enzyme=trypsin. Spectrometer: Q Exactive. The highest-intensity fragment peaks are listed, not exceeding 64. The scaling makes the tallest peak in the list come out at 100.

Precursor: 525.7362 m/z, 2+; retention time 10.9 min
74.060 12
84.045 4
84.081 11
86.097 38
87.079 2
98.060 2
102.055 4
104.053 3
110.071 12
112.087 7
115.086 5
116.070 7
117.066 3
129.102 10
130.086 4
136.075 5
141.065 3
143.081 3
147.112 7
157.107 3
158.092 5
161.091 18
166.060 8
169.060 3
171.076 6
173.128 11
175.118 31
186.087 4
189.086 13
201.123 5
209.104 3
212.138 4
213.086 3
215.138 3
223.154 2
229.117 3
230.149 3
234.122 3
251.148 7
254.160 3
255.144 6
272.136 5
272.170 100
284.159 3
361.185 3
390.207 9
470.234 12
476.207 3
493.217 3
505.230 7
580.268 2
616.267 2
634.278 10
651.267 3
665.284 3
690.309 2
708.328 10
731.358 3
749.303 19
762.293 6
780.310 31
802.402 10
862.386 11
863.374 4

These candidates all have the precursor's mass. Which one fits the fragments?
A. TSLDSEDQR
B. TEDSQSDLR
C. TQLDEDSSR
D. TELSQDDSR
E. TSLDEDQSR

E, peptide TSLDEDQSR.

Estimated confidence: firm, 99%
Fragment assignments: y1 = 175.12, y3 = 390.21, y4 = 505.23, y5 = 634.28, y6 = 749.30, y7 = 862.39, b2 = 189.09, y1-H2O = 157.11, y1-NH3 = 158.09, y5-H2O = 616.27, b2-H2O = 171.08, b3-H2O = 284.16, a1 = 74.06, a2 = 161.09, Imm-E-H2O = 84.05, Imm-L/I = 86.10, Imm-E = 102.06, Imm-R-NH3 = 112.09